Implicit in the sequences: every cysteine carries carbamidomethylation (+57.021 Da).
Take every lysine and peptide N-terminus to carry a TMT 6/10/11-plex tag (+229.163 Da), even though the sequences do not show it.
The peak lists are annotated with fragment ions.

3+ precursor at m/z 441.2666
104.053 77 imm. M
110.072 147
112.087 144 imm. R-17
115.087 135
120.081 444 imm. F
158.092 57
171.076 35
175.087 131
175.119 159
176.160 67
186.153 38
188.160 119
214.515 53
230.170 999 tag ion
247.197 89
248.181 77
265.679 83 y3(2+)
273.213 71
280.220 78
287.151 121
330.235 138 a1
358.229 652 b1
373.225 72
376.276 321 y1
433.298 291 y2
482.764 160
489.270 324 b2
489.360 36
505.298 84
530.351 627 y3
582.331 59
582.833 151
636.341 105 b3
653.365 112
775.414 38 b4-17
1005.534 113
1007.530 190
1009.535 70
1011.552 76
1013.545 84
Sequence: QMFRPGK
Confidence: 0.99
Chemical formula: C54[13C]8H102N14[15N]2O13S
Error: +2.8 ppm
Explained intensity: 62%
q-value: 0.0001
Precursor neutral mass: 1320.778 Da
Order not shown by the fragments: none

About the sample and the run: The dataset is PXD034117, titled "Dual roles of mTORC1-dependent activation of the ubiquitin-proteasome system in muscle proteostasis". The specimen is from Mus musculus. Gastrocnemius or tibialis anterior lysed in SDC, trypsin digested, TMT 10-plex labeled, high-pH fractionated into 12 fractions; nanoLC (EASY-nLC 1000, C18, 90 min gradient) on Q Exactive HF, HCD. The sample: material: skeletal muscle. Digestion was done with trypsin. Source instrument: Q Exactive HF.